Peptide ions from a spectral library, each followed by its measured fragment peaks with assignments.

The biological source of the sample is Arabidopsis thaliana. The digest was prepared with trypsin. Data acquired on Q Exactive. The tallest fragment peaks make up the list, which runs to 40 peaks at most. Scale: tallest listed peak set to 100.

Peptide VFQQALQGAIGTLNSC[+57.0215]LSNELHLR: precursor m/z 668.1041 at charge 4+
375.216 7
425.276 27
436.735 18
475.241 7
503.289 9
538.349 20 y4
574.301 34 b5
605.296 26
609.302 7
614.809 16 y10(2+)
626.335 7
649.378 7 y5-H2O
663.318 14 y11-NH3(2+)
671.839 35 y11(2+)
687.386 23 b6
719.364 11 y12-H2O(2+)
728.382 28 y12(2+)
778.903 16 y13(2+)
781.438 26 y6
789.895 17
798.409 48 b7-NH3
807.409 100 y14(2+)
850.436 8
854.943 26 y15-H2O(2+)
863.955 42 y15(2+)
868.473 97 y7
872.465 33 b8
898.469 9
918.974 20 y17-H2O(2+)
927.983 30 y17(2+)
943.509 29 b9
968.497 12
974.492 13
981.552 59 y8
1141.581 60 y9
1228.615 88 y10
1325.638 24 y11-NH3
1342.658 85 y11
1455.755 17 y12
1613.815 21 y14
Posterior probability: 99%

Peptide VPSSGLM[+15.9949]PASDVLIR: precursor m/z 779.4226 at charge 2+
414.243 5
442.233 6 int(PSSGL)
495.224 2
500.357 9 y4
509.275 3 y9(2+)
513.309 5 a6
525.266 6
541.303 5 b6
589.266 6 int(PSSGLM[+15.9949])
596.339 3
611.327 3
615.382 2 y5
624.339 3 b7-CH4SO
682.360 2
688.338 6 b7
697.893 14 y14-CH4SO(2+)
702.414 4 y6
729.889 29 y14(2+)
747.427 17 precursor-CH4SO(2+)
773.457 3 y7
870.508 100 y8
908.457 4
953.546 22 y9-CH4SO
965.477 7
1017.544 21 y9
1034.499 6
1066.643 5
1123.649 11 y11-CH4SO
1187.650 11 y11
1210.687 13 y12-CH4SO
1274.678 10 y12
1297.719 27 y13-CH4SO
1361.716 22 y13
Posterior probability: 99%